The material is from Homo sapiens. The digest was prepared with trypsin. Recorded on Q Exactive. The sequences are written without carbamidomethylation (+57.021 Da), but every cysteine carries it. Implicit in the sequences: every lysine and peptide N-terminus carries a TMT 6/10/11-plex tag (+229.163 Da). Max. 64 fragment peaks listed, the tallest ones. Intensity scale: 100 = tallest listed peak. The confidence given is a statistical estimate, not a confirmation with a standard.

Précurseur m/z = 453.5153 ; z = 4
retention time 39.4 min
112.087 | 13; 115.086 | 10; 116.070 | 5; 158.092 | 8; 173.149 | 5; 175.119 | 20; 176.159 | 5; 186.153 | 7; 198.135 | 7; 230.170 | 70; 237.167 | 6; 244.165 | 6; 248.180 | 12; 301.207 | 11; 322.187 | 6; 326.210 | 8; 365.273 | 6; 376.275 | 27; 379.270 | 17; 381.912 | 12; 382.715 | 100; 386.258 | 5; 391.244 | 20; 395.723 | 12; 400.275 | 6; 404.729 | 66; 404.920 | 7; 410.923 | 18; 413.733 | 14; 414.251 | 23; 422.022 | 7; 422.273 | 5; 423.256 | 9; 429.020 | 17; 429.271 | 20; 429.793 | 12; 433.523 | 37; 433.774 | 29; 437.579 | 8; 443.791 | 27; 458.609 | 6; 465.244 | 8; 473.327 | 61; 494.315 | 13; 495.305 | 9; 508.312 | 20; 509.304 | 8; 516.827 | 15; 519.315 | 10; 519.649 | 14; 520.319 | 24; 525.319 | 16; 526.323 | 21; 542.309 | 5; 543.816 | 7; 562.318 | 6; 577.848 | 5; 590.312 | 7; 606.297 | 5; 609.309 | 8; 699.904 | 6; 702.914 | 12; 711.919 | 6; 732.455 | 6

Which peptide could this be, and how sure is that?
AVKEERS(ph)PK (99%)

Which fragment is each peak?
112.087 imm R-NH3, 230.170 tag ion, 237.167 y2++, 301.207 b1, 376.275 y1, 379.270 b3++, 391.244 b6+++, 400.275 b2, 414.251 y5-H3PO4++, 429.020 precursor-H3PO4++++, 429.271 precursor-H3PO4++++ M+1, 443.791 b4++, 473.327 y2, 508.312 b5++, 577.848 b6-NH3++

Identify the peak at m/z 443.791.
At m/z 443.791 the ion is b4++, which denotes the first 4 residues (AVKE), charge 2+.

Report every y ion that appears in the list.
y1 and y2.